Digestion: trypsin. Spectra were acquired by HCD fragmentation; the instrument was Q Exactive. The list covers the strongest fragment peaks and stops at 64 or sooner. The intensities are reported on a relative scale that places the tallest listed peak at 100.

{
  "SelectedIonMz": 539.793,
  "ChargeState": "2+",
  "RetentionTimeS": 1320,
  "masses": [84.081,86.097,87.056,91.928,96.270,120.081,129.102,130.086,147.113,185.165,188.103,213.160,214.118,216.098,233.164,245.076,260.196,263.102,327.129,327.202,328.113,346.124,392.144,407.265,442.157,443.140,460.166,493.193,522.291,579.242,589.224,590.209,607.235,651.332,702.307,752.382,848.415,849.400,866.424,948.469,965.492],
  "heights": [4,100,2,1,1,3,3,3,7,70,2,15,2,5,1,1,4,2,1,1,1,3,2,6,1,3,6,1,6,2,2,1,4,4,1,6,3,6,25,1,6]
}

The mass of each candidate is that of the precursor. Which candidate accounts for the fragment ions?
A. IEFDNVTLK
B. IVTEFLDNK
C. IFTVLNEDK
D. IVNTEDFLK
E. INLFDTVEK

D, i.e. IVNTEDFLK.

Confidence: 99%
Peak labels:
imm K-NH3	84.08
imm L/I	86.10
imm N	87.06
imm F	120.08
y(1)-H2O	129.10
y(1)-NH3	130.09
y(1)	147.11
a(2)	185.17
internal NT-CO	188.10
b(2)	213.16
internal VN	214.12
internal NT	216.10
internal ED	245.08
y(2)	260.20
internal DF	263.10
b(3)	327.20
internal TED-H2O	328.11
internal TED	346.12
internal EDF	392.14
y(3)	407.27
internal NTED	460.17
internal TEDF	493.19
y(4)	522.29
y(5)	651.33
y(6)	752.38
y(7)-H2O	848.42
y(7)-NH3	849.40
y(7)	866.42
y(8)-NH3	948.47
y(8)	965.49